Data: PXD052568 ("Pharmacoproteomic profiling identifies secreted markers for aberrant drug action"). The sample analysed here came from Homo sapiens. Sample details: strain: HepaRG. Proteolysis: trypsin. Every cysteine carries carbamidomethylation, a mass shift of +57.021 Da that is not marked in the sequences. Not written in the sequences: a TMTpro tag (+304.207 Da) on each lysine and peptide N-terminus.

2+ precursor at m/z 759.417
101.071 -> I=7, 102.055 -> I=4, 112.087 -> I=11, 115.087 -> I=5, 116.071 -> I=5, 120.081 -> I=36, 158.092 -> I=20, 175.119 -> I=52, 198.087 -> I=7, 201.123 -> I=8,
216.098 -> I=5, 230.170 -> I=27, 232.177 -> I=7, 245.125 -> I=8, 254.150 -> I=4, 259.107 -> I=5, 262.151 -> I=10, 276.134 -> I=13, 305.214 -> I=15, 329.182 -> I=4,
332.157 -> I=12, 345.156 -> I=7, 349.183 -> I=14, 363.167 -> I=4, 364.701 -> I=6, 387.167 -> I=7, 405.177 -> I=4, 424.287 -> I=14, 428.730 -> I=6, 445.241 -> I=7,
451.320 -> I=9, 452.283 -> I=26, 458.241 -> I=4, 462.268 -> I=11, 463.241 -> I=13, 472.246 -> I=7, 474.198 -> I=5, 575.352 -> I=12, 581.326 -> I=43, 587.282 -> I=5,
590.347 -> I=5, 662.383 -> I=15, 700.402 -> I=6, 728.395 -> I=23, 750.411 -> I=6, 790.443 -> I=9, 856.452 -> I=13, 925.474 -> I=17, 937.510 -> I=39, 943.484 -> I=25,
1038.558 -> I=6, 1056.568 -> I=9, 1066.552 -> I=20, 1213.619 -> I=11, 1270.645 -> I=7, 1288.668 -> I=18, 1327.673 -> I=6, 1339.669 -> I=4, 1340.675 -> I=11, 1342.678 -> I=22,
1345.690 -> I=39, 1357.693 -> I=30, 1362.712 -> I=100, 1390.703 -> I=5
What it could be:
1) FEFQSLLSSR [99%]
Molecular formula: C63[13C]7H109N15[15N]2O20; Calculated mass: 1516.8210 Da; Explained intensity: 60%; Bonds covered: 9 of 9; From protein: Polyisoprenoid diphosphate/phosphate phosphohydrolase PLPP6 (PLPP6, Q8IY26); Observed mass: 1516.819 Da; Order not shown by the fragments: none
Fragment annotation: 101.07 -> Imm-Q | 102.06 -> Imm-E | 112.09 -> Imm-R-NH3 | 120.08 -> Imm-F | 158.09 -> y1-NH3 | 175.12 -> y1 | 198.09 -> QS-H2O internal | 201.12 -> SL internal | 216.10 -> QS internal | 245.13 -> y2-NH3 | 262.15 -> y2 | 276.13 -> FQ internal | 305.21 -> whole tag | 329.18 -> QSL internal | 332.16 -> y3-NH3 | 345.16 -> FQS-H2O internal | 349.18 -> y3 | 363.17 -> FQS internal | 387.17 -> EFQ-H2O internal | 405.18 -> EFQ internal | 424.29 -> a1 | 445.24 -> y4-NH3 | 452.28 -> b1 | 462.27 -> y4 | 575.35 -> y5 | 581.33 -> b2 | 662.38 -> y6 | 700.40 -> a3 | 728.40 -> b3 | 750.41 -> precursor-H2O^2+ | 790.44 -> y7 | 856.45 -> b4 | 925.47 -> b5-H2O | 937.51 -> y8 | 943.48 -> b5 | 1038.56 -> b6-H2O | 1056.57 -> b6 | 1066.55 -> y9